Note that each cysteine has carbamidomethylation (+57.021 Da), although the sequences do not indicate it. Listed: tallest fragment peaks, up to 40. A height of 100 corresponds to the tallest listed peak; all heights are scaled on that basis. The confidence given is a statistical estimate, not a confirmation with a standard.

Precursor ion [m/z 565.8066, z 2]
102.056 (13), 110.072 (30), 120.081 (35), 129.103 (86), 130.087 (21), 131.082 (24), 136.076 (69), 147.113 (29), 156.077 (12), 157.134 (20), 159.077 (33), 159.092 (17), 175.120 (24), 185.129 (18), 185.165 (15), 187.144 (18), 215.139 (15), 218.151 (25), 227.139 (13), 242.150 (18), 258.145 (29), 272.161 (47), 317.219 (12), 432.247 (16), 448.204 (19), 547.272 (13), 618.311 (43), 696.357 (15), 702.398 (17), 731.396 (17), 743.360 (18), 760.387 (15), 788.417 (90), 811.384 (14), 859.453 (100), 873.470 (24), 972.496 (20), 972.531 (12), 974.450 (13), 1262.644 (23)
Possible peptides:
1) SAIAGIADDVAK | almost certain
Formula: C48H83N13O18; Theoretical neutral mass: 1129.5979 Da; Share of listed intensity explained: 57%; From protein: ubiquitinyl hydrolase 1 (Tb09.211.4910, Q38D19); Location: 681-692; Organism: Trypanosoma brucei; Order not shown by the fragments: S1-A2
Assigned peaks: 129.103 y1-H2O, 130.087 y1-NH3, 131.082 a2, 147.113 y1, 157.134 int(AI-CO), 159.077 b2, 185.129 int(AI), 218.151 y2, 242.150 int(IAG), 272.161 b3, 317.219 y3, 432.247 y4, 547.272 y5, 618.311 y6, 731.396 y7, 788.417 y8, 859.453 y9, 972.531 y10

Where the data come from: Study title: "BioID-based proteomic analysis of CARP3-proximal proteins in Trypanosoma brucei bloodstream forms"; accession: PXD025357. The sample was taken from Trypanosoma brucei. Sample details: material: cells; time: bloodstream form. Digest: trypsin. MS instrument: Q Exactive. Where isotope peaks gave a fragment's charge, it was converted to its singly charged m/z.